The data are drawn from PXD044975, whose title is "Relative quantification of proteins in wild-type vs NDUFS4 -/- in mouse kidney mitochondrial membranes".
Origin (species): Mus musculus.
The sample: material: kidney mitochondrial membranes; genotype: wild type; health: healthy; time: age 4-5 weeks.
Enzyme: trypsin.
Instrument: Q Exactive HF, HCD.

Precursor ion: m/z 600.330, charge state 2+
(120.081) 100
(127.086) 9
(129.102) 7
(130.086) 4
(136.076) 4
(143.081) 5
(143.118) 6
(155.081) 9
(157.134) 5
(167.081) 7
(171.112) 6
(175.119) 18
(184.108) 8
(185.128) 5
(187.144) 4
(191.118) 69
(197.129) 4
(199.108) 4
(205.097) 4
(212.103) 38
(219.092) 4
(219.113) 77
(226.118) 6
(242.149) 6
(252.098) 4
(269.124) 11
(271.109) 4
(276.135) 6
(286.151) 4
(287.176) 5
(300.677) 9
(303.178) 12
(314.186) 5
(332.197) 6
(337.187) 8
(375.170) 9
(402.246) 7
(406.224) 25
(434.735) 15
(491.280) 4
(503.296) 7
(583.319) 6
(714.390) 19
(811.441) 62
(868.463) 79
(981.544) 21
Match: FALGPNPTVQR [99%]
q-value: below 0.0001
Protein's organism: Mus musculus
Residues the ladder does not order: F1-A2
Explained peaks: y1 = 175.119, y2 = 303.178, y3 = 402.246, y4 = 503.296, y5²⁺ = 300.677, y6 = 714.390, y7 = 811.441, y7²⁺ = 406.224, y8 = 868.463, y8²⁺ = 434.735, y9 = 981.544, y9²⁺ = 491.280, b2 = 219.113, b3 = 332.197, y2-NH3 = 286.151, y5-NH3 = 583.319, b3-H2O = 314.186, a2 = 191.118, GP-CO internal = 127.086, LG-CO internal = 143.118, GP internal = 155.081, AL-CO internal = 157.134, LG internal = 171.112, PN-CO internal = 184.108, AL internal = 185.128, PT internal = 199.108, PN internal = 212.103, ALG internal = 242.149, GPN internal = 269.124, imm. F = 120.081